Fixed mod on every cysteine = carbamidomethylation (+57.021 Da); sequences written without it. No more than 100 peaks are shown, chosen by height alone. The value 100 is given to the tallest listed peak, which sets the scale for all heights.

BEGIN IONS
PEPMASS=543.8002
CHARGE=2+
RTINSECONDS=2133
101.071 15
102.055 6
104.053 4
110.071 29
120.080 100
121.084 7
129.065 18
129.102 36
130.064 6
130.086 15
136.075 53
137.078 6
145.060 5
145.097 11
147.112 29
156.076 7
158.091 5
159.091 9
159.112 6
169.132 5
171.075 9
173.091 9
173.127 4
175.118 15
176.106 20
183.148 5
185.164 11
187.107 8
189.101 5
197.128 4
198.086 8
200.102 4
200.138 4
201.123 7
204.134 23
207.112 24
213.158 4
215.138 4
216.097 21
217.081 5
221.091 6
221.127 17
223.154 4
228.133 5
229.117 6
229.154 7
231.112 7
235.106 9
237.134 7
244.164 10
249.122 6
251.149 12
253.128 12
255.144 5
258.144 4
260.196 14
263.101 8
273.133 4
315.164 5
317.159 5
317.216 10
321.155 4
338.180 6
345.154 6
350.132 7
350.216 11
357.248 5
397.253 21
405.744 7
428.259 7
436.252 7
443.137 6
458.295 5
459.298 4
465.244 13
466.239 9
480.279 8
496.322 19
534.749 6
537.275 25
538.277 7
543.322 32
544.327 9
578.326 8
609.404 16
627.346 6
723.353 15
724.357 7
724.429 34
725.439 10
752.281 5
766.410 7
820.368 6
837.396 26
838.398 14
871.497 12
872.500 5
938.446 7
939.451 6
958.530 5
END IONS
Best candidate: AGSFDIVHIK
Posterior probability: 99%
Molecular formula: C50H79N13O14
Precursor error: -1.0 ppm
Bond coverage: 8 of 9
Precursor neutral mass: 1085.586 Da
Peptide ends: one end was not made by the enzyme
Residues the ladder does not order: A1-G2
Peak identities: imm(F) (120.080) | y1-H2O (129.102) | y6 (724.429) | imm(H) (110.071) | y1 (147.112) | b3 (216.097) | y3 (397.253) | y4 (496.322) | b2 (129.065) | y5 (609.404) | a2 (101.071) | y1-NH3 (130.086) | y2 (260.196) | DIVH internal (465.244) | y7 (871.497) | IVH internal (350.216) | y6 13C (725.439) | b3-H2O (198.086) | imm(F) 13C (121.084) | y7^2 (436.252) | SFD internal (350.132) | b4-H2O (345.154) | y7 13C (872.500) | y8 (958.530)

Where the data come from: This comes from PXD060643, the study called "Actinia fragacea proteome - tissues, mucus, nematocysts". Organism: Actinia fragacea. Conditions of this sample: extract: SDT buffer protein extract, trypsin digest. Enzyme: trypsin. These are HCD spectra acquired on Q Exactive HF.